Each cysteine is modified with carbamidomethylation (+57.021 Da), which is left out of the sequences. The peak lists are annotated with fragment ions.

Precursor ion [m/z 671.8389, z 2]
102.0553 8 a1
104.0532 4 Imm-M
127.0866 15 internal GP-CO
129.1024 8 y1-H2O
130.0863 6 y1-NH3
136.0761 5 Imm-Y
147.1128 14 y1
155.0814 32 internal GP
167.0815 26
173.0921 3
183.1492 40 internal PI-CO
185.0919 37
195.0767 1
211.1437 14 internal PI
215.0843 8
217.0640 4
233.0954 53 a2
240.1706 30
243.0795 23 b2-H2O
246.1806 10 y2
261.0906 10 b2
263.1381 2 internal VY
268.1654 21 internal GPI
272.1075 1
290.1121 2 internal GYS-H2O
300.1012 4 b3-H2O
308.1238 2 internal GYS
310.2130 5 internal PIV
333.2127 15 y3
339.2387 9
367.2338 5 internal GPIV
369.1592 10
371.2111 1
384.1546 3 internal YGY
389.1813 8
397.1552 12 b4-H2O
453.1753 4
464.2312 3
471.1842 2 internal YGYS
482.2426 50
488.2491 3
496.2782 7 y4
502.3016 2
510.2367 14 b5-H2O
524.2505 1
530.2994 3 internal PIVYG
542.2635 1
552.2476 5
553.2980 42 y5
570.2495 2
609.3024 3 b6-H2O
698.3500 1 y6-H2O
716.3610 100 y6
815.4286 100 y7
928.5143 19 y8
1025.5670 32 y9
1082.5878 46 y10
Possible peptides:
1. EMGPIVYGYSVK 0.99
Molecular formula: C62H95N13O18S | Monoisotopic mass: 1341.6639 Da | Mass error: -0.5 ppm | Explained intensity: 77% | Backbone bonds with an ion: 10 of 11 | Source protein: Heat shock protein Hsp20 (hsp20-4, A0A060HNB5) | Position in protein: 60-71 | Residues whose order the peaks leave open: E1-M2

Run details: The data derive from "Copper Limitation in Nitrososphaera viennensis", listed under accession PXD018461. Organism of origin: Nitrososphaera viennensis EN76. Recorded for this sample: strain: EN76; material: cells; treatment: copper limitation (TETA chelator); time: 13 days; extract: TRIzol protein extract. The protease used was trypsin. The data come from Q Exactive Plus. The software merged each recognised isotope cluster into one peak at charge 1.